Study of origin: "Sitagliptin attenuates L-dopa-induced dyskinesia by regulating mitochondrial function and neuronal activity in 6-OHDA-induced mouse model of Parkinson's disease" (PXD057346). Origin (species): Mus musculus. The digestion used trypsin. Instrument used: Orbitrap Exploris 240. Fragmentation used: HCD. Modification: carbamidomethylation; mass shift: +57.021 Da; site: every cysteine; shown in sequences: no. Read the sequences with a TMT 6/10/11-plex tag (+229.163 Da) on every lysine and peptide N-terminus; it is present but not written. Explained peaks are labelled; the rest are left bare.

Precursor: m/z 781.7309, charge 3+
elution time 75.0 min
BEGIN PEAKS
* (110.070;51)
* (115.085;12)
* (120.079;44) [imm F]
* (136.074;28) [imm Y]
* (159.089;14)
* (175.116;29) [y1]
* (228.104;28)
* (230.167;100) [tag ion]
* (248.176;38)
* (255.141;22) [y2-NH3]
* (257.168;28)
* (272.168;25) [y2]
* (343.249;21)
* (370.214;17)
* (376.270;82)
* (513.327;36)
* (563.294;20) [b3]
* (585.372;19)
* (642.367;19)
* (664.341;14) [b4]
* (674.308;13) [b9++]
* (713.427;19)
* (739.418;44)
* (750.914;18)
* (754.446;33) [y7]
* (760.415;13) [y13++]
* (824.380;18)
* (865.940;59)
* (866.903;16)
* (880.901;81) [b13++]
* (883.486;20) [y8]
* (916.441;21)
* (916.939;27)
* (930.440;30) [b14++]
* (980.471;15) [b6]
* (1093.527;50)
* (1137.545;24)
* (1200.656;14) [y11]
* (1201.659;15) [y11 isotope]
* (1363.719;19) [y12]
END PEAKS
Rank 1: GFETCRYGFIEGNVVIPR [0.99]
Modified residues: only the fixed ones
Molecular formula: C103[13C]4H164N27[15N]O29S
Theoretical neutral mass: 2342.2044 Da
Error: -14.3 ppm
Share of listed intensity explained: 45%
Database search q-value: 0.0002
Observed mass: 2342.171 Da
Order not fixed by the main ion series: G1-E3, G8-F9, G12-N13, V15-I16